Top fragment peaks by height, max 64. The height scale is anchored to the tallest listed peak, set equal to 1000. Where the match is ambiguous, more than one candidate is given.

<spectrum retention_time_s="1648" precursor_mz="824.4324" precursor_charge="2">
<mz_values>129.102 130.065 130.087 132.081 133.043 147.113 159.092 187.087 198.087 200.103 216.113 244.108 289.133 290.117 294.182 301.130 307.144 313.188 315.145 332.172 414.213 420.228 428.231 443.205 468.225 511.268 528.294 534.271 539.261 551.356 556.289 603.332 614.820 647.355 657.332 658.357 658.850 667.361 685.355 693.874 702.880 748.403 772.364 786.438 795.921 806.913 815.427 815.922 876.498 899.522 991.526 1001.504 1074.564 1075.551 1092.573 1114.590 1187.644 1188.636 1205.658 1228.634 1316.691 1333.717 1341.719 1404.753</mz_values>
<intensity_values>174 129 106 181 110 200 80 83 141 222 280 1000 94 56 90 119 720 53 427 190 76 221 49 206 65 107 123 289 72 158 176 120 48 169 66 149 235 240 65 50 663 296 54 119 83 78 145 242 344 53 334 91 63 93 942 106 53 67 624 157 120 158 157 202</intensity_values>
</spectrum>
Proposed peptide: GWAQLTDKTLNLC[+57.0215]K
Conf.: secure, 99%
Lower-ranked matches: n/a
PTMs: carbamidomethylation on C13; Elemental formula: C72H118N20O22S; Source protein: U5 small nuclear ribonucleoprotein 200 kDa helicase (SNRNP200, O75643); Taxon: Homo sapiens; Neutral mass: 1646.850 Da
Fragment assignments:
y1-H2O: 129.102
y1-NH3: 130.087
immonium C(cam): 133.043
y1: 147.113
immonium W: 159.092
internal-AQ: 200.103
a2: 216.113
b2: 244.108
y2-H2O: 289.133
y2-NH3: 290.117
y2: 307.144
internal-AQL: 313.188
b3: 315.145
y3: 420.228
b4: 443.205
a5: 528.294
y4: 534.271
b5-NH3: 539.261
b5: 556.289
y10++: 603.332
b11++: 614.820
y5: 647.355
b6: 657.332
y11-H2O++: 658.357
y11-NH3++: 658.850
y11++: 667.361
y12-H2O++: 693.874
y12++: 702.880
y6: 748.403
b7: 772.364
y13++: 795.921
prec-H2O++: 815.427
prec-NH3++: 815.922
y7: 876.498
y8: 991.526
b9: 1001.504
y9-H2O: 1074.564
y9-NH3: 1075.551
y9: 1092.573
b10: 1114.590
y10-H2O: 1187.644
y10-NH3: 1188.636
y10: 1205.658
b11: 1228.634
y11-NH3: 1316.691
y11: 1333.717
b12: 1341.719
y12: 1404.753

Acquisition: The biological material was derived from Homo sapiens. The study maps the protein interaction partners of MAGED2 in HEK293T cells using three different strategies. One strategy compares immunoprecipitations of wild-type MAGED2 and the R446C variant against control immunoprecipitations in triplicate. Experimental condition: strain: HEK293T; material: cells; treatment: control immunoprecipitation. Proteins were subjected to digestion with trypsin. Fragmentation technique: HCD.